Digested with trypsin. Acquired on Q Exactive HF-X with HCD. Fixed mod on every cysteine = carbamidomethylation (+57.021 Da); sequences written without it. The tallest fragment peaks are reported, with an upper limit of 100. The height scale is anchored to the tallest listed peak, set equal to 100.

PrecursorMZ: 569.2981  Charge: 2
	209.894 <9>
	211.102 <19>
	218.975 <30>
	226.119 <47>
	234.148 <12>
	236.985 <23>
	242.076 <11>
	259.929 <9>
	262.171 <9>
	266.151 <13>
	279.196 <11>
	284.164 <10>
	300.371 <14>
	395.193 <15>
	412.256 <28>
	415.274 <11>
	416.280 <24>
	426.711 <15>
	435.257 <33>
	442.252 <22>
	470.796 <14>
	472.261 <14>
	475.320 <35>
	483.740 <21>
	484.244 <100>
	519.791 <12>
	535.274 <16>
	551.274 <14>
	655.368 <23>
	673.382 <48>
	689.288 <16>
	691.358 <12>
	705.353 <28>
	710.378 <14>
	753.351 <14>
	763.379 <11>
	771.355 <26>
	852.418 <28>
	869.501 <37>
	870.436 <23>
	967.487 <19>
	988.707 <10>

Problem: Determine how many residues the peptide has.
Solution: 10 residues long.

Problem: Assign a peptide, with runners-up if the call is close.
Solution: AVPVES[Phospho]PVQK[Label:2H(4)]
Match probability: 99%

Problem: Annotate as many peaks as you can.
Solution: y2 at 279.196, y4 at 475.320, y6 at 771.355, y7 at 870.436, y8 at 967.487, y8^2 at 484.244, y2-NH3 at 262.171, y6-H3PO4 at 673.382, y6-H2O at 753.351, y7-H2O at 852.418, y7-H2O^2 at 426.711, y8-H3PO4 at 869.501, y8-H3PO4^2 at 435.257, internal PVES[Phospho]PV at 689.288

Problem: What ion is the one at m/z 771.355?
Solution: m/z 771.355, ion y6, the last 6 residues (ESPVQK), charge 1+.

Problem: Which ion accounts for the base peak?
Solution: m/z 484.244 corresponds to y8^2, i.e. the last 8 residues (PVESPVQK), charge 2+.

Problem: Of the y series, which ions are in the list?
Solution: y2, y4, y6, y7 and y8.

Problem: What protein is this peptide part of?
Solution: Adenosine 3'-phospho 5'-phosphosulfate transporter 1 (SLC35B2, Q8TB61), residues 422 to 431.